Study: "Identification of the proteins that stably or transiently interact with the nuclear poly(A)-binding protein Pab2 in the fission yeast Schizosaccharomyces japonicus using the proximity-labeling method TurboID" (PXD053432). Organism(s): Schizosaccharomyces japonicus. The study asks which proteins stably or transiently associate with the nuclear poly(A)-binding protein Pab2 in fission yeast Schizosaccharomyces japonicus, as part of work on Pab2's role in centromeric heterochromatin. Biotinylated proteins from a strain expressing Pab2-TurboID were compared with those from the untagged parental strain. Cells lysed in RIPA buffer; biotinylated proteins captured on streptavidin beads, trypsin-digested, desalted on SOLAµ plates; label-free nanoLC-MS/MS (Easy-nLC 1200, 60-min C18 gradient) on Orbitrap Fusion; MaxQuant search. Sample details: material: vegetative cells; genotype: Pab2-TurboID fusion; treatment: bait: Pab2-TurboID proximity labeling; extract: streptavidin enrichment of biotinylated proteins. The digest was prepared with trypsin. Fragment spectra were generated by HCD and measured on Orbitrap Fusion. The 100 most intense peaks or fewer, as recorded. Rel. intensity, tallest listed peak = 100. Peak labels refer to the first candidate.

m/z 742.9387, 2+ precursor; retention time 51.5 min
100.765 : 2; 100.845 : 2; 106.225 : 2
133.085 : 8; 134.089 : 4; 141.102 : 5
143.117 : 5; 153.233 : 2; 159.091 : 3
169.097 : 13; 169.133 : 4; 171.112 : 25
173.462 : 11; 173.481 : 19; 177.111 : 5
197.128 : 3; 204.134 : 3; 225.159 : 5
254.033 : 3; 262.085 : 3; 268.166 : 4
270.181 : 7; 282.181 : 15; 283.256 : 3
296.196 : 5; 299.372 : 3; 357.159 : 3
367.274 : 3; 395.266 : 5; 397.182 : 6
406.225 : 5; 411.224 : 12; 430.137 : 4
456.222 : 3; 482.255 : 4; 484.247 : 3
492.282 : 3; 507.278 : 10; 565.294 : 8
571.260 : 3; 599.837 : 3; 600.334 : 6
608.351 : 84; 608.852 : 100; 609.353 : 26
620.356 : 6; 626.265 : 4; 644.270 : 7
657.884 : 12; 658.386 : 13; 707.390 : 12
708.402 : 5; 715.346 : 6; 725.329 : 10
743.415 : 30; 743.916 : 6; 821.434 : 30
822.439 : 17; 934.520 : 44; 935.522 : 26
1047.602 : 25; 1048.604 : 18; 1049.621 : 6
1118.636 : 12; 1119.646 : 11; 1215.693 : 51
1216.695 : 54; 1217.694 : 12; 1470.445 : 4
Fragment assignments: 204.134 y2 +GK, 406.225 y4 +TT, 507.278 y5 +T, 620.356 y6 +I, 707.390 y7 +S, 821.434 y8 +N, 411.224 y8^2, 934.520 y9 +L, 1047.602 y10 +I, 1118.636 y11 +A, 1215.693 y12 +P, 608.351 y12^2, 657.884 y13^2 +V, 171.112 b2 +AV, 270.181 b3 +V, 599.837 y12-NH3^2, 143.117 a2, 141.102 internal-PA-CO, 169.097 internal-PA, 169.133 internal-VP-CO, 197.128 internal-VP, 268.166 internal-VPA, 282.181 internal-PAI, 296.196 internal-VVP, 395.266 internal-PAIL, 608.852 y12^2 13C, 609.353 y12^2 13C2, 658.386 y13^2 13C, 822.439 y8 13C, 935.522 y9 13C, 1048.604 y10 13C, 1119.646 y11 13C, 1216.695 y12 13C, 1217.694 y12 13C2
Proposed peptides:
1. AVVPAILNSITTTGK: 0.99
Chemical formula: C66H117N17O21
Monoisotopic mass: 1483.8610 Da
Precursor error: +1.2 ppm
Bonds covered: 11 of 14
Organism: Schizosaccharomyces japonicus
Precursor neutral mass: 1483.863 Da
Residues the ladder does not order: A1-V2, G14-K15